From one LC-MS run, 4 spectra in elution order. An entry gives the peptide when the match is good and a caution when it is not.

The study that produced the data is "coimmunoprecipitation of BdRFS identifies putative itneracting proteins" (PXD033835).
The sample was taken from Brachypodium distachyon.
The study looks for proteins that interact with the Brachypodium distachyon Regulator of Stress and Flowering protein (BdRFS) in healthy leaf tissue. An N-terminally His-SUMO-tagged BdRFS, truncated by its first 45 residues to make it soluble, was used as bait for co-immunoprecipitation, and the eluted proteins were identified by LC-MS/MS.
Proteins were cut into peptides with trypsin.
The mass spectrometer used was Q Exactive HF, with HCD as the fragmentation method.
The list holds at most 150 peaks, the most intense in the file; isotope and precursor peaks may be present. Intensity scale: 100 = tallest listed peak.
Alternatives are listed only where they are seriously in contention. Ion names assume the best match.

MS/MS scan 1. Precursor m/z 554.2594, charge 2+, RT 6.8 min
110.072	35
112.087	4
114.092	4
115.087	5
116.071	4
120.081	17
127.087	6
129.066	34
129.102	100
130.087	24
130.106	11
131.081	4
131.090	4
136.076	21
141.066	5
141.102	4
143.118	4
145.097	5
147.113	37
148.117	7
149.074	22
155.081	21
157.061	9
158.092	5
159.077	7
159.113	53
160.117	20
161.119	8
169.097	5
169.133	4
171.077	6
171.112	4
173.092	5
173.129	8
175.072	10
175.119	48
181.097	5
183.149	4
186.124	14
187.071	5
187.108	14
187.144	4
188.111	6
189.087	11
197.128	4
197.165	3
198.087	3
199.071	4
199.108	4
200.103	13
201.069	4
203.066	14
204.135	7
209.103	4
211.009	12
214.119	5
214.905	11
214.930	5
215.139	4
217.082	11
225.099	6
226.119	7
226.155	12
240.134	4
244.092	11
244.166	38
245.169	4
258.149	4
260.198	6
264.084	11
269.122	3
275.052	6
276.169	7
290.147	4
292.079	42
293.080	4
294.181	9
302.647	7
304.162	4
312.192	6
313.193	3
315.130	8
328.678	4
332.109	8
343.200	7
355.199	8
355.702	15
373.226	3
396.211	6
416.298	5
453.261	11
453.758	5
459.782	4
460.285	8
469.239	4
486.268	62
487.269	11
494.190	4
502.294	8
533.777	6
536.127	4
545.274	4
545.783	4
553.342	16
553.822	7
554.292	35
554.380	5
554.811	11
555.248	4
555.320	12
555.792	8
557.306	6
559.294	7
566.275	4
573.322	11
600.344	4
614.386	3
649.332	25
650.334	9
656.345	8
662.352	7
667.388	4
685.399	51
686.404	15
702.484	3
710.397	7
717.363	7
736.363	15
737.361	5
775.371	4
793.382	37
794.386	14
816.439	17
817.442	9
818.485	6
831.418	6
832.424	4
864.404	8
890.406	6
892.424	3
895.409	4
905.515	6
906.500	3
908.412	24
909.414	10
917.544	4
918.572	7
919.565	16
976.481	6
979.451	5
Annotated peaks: 112.087: imm. R-NH3; 129.066: b2; 136.076: imm. Y; 158.092: y1-NH3; 175.119: y1; 200.103: b3; 244.092: internal-GAD; 290.147: y2; 315.130: b4; 469.239: y4-NH3; 486.268: y4; 487.269: y4+i; 649.332: y5; 650.334: y5+i; 736.363: y6; 737.361: y6+i; 775.371: y7-H2O; 793.382: y7; 794.386: y7+i; 890.406: y8-H2O; 908.412: y8; 909.414: y8+i; 979.451: y9
Sequence: AGADGSYPVDR
Posterior probability: 0.99
Chemical formula: C46H70N14O18
Intensity explained: 23%
Organism: Brachypodium distachyon
Precursor neutral mass: 1106.504 Da

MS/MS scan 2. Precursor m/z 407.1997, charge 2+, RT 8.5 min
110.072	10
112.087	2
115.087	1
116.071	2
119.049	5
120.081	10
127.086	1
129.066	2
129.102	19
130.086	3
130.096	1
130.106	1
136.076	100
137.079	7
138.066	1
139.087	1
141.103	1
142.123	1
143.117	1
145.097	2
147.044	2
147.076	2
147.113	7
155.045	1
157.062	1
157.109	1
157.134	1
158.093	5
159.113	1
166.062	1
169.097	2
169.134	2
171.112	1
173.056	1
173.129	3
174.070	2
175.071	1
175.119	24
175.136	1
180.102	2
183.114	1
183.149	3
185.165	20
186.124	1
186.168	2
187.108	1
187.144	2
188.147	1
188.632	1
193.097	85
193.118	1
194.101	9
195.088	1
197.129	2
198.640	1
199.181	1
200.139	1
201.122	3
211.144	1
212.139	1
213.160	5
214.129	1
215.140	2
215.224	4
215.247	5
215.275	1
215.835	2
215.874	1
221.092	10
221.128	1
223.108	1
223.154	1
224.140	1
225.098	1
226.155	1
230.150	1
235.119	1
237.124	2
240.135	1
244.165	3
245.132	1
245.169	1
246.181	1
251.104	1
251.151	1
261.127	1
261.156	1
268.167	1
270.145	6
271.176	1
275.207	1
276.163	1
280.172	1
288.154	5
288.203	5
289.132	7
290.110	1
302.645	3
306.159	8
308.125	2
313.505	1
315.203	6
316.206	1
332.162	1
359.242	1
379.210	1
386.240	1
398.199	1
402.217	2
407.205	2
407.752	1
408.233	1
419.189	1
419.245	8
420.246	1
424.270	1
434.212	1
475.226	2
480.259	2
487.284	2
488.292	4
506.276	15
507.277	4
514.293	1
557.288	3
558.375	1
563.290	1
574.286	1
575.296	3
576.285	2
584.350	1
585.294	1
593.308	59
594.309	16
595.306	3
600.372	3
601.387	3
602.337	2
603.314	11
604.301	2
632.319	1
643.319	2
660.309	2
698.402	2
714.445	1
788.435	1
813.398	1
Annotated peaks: 112.087: imm. R-NH3; 136.076: imm. Y; 137.079: imm. Y+i; 147.076: internal-SS-CO; 157.062: internal-SS-H2O; 157.109: y1-H2O; 158.093: y1-NH3; 173.129: internal-SL-CO; 175.071: internal-SS; 175.119: y1; 183.114: internal-SL-H2O; 193.097: a2; 194.101: a2+i; 201.122: internal-SL; 221.092: b2; 223.108: internal-YS-CO; 245.132: internal-LM; 251.104: internal-YS; 288.154: y5-H2O²⁺; 289.132: y2-NH3; 290.110: b3-H2O; 306.159: y2; 308.125: b3; 332.162: internal-SLM; 398.199: parent-H2O²⁺; 402.217: y3-NH3; 419.245: y3; 420.246: y3+i; 506.276: y4; 507.277: y4+i; 575.296: y5-H2O; 576.285: y5-NH3; 593.308: y5; 594.309: y5+i; 813.398: parent
Sequence: GYSSLMR
Posterior probability: 0.80
Other contenders: something unlisted, probability 0.20
Precursor neutral mass: 812.385 Da

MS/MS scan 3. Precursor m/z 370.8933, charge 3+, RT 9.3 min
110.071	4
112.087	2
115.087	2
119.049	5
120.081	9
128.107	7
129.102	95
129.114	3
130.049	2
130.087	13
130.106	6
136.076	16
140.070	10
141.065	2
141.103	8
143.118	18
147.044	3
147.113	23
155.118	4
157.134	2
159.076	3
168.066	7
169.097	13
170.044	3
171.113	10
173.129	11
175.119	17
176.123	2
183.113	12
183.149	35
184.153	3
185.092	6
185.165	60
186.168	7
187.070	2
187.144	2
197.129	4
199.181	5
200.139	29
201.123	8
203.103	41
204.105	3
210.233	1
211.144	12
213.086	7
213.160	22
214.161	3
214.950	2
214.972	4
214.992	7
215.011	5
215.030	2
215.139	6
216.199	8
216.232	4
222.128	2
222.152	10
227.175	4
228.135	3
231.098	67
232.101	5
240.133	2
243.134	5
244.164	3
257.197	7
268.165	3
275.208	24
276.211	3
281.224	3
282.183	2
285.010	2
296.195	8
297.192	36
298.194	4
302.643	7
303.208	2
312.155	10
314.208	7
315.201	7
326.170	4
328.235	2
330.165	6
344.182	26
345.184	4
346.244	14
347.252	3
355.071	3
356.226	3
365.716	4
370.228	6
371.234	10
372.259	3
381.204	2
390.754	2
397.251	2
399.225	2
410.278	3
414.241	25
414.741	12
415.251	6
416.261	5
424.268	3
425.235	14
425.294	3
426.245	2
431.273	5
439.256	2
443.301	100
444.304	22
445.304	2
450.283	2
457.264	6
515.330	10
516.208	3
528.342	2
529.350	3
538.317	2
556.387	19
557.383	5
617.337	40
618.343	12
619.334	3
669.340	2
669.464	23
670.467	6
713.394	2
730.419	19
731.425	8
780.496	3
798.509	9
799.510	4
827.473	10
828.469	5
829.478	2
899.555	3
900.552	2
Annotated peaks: 112.087: imm. R-NH3; 129.114: imm. R; 143.118: a2; 171.113: b2; 175.119: y1; 176.123: y1+i; 365.716: y6²⁺; 414.241: y7²⁺; 414.741: y7²⁺+i; 431.273: y3; 617.337: y5; 618.343: y5+i; 713.394: y6-NH3; 730.419: y6; 731.425: y6+i; 827.473: y7
Sequence: LGIPLGEQKR
Posterior probability: 0.90
Chemical formula: C49H87N15O14
Intensity explained: 14%
Organism: Brachypodium distachyon
Precursor neutral mass: 1109.658 Da

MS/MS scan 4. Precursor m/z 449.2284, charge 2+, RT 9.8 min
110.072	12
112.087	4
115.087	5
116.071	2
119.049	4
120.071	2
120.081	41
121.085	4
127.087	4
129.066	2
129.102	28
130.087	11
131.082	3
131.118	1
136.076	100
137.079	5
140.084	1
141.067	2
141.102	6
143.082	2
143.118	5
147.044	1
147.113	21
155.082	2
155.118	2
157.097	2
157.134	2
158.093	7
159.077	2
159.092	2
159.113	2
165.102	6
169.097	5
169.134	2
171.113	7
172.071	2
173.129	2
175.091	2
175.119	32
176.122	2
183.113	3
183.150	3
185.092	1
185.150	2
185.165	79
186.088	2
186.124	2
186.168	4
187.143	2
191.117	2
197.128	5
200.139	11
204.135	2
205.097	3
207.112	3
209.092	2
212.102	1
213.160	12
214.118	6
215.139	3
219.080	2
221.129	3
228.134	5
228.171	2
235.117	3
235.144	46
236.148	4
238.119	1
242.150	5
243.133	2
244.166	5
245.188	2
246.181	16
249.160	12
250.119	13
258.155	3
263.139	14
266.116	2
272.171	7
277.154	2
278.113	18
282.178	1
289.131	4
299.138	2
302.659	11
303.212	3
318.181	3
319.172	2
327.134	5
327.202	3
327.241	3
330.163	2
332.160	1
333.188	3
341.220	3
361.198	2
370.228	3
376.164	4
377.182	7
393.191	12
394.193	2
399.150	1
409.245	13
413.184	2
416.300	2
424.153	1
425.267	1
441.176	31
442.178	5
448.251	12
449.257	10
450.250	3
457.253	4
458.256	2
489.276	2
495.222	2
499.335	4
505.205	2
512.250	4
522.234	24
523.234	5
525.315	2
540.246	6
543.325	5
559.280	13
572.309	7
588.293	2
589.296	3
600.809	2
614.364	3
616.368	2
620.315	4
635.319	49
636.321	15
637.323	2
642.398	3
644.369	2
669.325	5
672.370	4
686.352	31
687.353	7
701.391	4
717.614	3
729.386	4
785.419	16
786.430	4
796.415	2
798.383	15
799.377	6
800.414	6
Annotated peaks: 112.087: imm. R-NH3; 136.076: imm. Y; 137.079: imm. Y+i; 158.093: y1-NH3; 175.119: y1; 176.122: y1+i; 235.144: a2; 236.148: a2+i; 263.139: b2; 289.131: y2-NH3; 330.163: internal-IES; 376.164: y3-NH3; 393.191: y3; 394.193: y3+i; 505.205: y4-NH3; 522.234: y4; 523.234: y4+i; 635.319: y5; 636.321: y5+i; 637.323: y5+2i; 798.383: y6
Sequence: VYIESMR
Posterior probability: 0.90
Chemical formula: C39H64N10O12S
Intensity explained: 32%
Organism: Brachypodium distachyon
Precursor neutral mass: 896.442 Da